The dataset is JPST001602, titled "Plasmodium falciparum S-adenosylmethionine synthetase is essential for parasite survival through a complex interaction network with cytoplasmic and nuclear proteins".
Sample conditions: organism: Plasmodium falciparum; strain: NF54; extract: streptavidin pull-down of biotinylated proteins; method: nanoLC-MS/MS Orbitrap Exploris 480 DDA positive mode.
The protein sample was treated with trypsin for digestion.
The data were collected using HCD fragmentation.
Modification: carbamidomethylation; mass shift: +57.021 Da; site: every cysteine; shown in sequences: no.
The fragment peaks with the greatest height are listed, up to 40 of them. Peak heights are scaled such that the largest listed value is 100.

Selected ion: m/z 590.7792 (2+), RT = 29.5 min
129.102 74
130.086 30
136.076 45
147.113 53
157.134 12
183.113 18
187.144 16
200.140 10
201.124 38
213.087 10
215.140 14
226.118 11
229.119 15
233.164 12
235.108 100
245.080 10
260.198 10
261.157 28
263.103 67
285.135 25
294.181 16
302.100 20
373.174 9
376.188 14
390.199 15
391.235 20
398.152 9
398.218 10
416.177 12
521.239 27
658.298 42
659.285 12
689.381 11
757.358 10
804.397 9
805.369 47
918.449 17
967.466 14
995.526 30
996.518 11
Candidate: DFIFHMENK
Certainty: secure
Modifications: none
Precursor mass error: +4.7 ppm
Share of listed intensity explained: 61%
Bonds covered: 7 of 8
Order not shown by the fragments: D1-F2
What each peak is:
- y_1, 147.113
- y_2, 261.157
- y_3, 390.199
- y_4, 521.239
- y_5, 658.298
- y_6, 805.369
- y_7, 918.449
- b_2, 263.103
- b_3, 376.188
- y_1-H2O, 129.102
- y_1-NH3, 130.086
- y_3-NH3, 373.174
- a_2, 235.108
- internal-FH, 285.135
- internal-HME, 398.152
- internal-IFH, 398.218
- internal-FHM, 416.177